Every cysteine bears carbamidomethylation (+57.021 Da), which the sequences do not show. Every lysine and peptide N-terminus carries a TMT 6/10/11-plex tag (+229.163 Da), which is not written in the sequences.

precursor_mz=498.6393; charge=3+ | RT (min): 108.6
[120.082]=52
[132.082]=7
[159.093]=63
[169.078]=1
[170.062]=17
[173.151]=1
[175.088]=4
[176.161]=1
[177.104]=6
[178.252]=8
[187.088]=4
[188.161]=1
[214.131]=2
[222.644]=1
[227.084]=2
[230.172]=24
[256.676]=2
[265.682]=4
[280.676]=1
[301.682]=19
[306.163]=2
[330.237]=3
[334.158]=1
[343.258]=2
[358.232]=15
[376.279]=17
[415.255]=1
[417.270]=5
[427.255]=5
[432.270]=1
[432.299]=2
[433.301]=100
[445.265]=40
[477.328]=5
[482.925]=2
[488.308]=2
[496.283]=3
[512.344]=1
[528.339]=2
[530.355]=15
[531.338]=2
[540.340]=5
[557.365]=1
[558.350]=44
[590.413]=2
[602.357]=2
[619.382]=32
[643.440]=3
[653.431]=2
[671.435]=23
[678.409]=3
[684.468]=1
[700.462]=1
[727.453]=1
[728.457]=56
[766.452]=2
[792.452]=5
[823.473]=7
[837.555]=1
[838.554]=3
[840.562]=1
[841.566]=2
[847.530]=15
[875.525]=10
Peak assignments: immonium F at 120.082, immonium W at 159.093, cleaved tag at 230.172, y3-NH3 2+ at 301.682, int. FW-CO at 306.163, a1 at 330.237, int. FW at 334.158, b1 at 358.232, y1 at 376.279, a2 at 417.270, b2-H2O at 427.255, y2 at 433.301, b2 at 445.265, a3 at 530.355, b3-H2O at 540.340, b3 at 558.350, y3-NH3 at 602.357, y3 at 619.382, a4 at 643.440, b4 at 671.435, a5 at 700.462, b5 at 728.457, y4 at 766.452, y5 at 823.473, a6 at 847.530, b6 at 875.525
Plausible peptides:
1) QSILGFWGK, 99%
Modified residues: only the fixed ones | Chemical formula: C66[13C]8H114N14[15N]2O16 | Error: +10.2 ppm | Matched intensity: 84% | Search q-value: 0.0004
Probably mixed in: TTVFNLLTK [z=3] - b2 at 432.270, y2 at 477.328, b3 at 531.338, y3 at 590.413, b4 at 678.409, b5 at 792.452

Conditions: The specimen is from Desulfitobacterium hafniense DCB-2. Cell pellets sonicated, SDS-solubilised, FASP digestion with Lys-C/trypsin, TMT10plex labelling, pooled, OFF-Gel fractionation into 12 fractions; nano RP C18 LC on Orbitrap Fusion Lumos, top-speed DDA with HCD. The digestion used trypsin. Fragment spectra were generated by HCD and measured on Orbitrap Fusion Lumos.